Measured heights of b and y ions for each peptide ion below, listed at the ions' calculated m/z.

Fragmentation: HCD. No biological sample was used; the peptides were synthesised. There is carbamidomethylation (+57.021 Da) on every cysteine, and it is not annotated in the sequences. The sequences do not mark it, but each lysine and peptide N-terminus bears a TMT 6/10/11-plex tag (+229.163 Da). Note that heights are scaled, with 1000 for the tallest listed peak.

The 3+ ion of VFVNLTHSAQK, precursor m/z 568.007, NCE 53
<pre>
329.239 <940> <b1>
376.276 <250> <y1>
476.307 <1000> <b2>
504.334 <110> <y2>
575.371 <540> <y3>
662.403 <160> <y4>
689.418 <480> <b4>
802.502 <40> <b5>
903.550 <10> <b6>
</pre>

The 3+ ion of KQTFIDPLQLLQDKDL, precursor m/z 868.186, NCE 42
<pre>
294.218 <20> <b1++>
358.247 <110> <b2++>
408.771 <250> <b3++>
482.305 <400> <b4++>
538.847 <90> <b5++>
596.361 <1000> <b6++>
604.387 <270> <y3>
644.887 <130> <b7++>
701.429 <70> <b8++>
715.487 <50> <b2>
719.414 <150> <y4>
765.458 <50> <b9++>
816.534 <50> <b3>
847.472 <170> <y5>
960.556 <130> <y6>
963.603 <80> <b4>
1073.640 <70> <y7>
1076.687 <40> <b5>
1191.714 <160> <b6>
1201.699 <30> <y8>
1411.836 <20> <y10>
</pre>

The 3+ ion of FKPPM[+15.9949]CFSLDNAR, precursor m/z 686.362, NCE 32
<pre>
175.119 <360> <y1>
246.156 <50> <y2>
360.199 <1000> <y3>
367.752 <690> <b2++>
377.239 <230> <b1>
416.278 <150> <b3++>
464.805 <50> <b4++>
475.226 <50> <y4>
538.322 <140> <b5++>
613.768 <30> <y10++>
618.338 <110> <b6++>
662.295 <190> <y11++>
675.342 <210> <y6>
691.872 <90> <b7++>
734.497 <250> <b2>
735.388 <120> <b8++>
791.930 <90> <b9++>
822.410 <210> <y7>
840.924 <110> <y12++>
849.443 <360> <b10++>
906.465 <110> <b11++>
941.983 <80> <b12++>
982.441 <190> <y8>
1226.529 <50> <y10>
1323.582 <130> <y11>
</pre>

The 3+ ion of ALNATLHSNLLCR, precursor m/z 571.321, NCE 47
<pre>
175.119 <290> <y1>
301.207 <550> <b1>
335.150 <120> <y2>
338.184 <20> <y5++>
414.291 <500> <b2>
448.234 <90> <y3>
450.229 <30> <y7++>
475.785 <20> <b7++>
519.301 <30> <b8++>
528.334 <1000> <b3>
561.318 <90> <y4>
576.322 <20> <b9++>
599.371 <610> <b4>
675.361 <140> <y5>
700.419 <410> <b5>
762.393 <380> <y6>
813.503 <80> <b6>
899.452 <120> <y7>
1012.536 <30> <y8>
</pre>

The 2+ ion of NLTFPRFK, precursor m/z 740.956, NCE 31
<pre>
344.213 <220> <b1>
376.276 <690> <y1>
388.753 <30> <y4++>
457.297 <180> <b2>
462.287 <40> <y5++>
479.787 <70> <b6++>
523.344 <1000> <y2>
553.321 <10> <b7++>
558.345 <160> <b3>
569.353 <50> <y7++>
705.413 <160> <b4>
776.498 <190> <y4>
923.566 <130> <y5>
958.567 <50> <b6>
1024.614 <230> <y6>
1105.636 <40> <b7>
1137.698 <170> <y7>
</pre>

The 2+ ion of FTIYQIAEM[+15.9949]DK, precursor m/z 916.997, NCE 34
<pre>
376.276 <1000> <y1>
377.239 <390> <b1>
478.286 <540> <b2>
491.303 <160> <y2>
591.370 <530> <b3>
638.338 <110> <y3>
754.434 <350> <b4>
767.381 <90> <y4>
838.418 <170> <y5>
882.492 <500> <b5>
951.502 <70> <y6>
995.576 <230> <b6>
1066.613 <140> <b7>
1079.560 <40> <y7>
1195.656 <110> <b8>
1242.624 <70> <y8>
1355.708 <20> <y9>
1456.755 <20> <y10>
1457.718 <40> <b10>
</pre>

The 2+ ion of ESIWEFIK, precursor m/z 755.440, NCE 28
<pre>
359.213 <570> <b1>
376.276 <1000> <y1>
446.245 <380> <b2>
489.360 <350> <y2>
559.329 <840> <b3>
636.428 <590> <y3>
745.408 <370> <b4>
765.471 <520> <y4>
874.451 <530> <b5>
951.550 <590> <y5>
1021.519 <220> <b6>
1064.634 <100> <y6>
1134.603 <260> <b7>
1151.666 <210> <y7>
</pre>

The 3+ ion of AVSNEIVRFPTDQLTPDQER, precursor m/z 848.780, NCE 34
<pre>
175.119 <260> <y1>
301.207 <170> <b1>
400.276 <100> <b2>
432.220 <460> <y3>
549.827 <170> <b8++>
601.351 <80> <b4>
623.361 <80> <b9++>
644.300 <120> <y5>
723.847 <20> <y12++>
730.393 <220> <b5>
745.348 <60> <y6>
779.925 <1000> <b12++>
843.954 <160> <b13++>
858.432 <30> <y7>
900.496 <100> <b14++>
907.973 <110> <y15++>
951.020 <150> <b15++>
986.490 <440> <y8>
1057.060 <240> <b17++>
1073.032 <110> <y18++>
1101.517 <30> <y9>
1122.566 <100> <y19++>
1185.611 <80> <b19++>
1299.618 <120> <y11>
1446.686 <30> <y12>
</pre>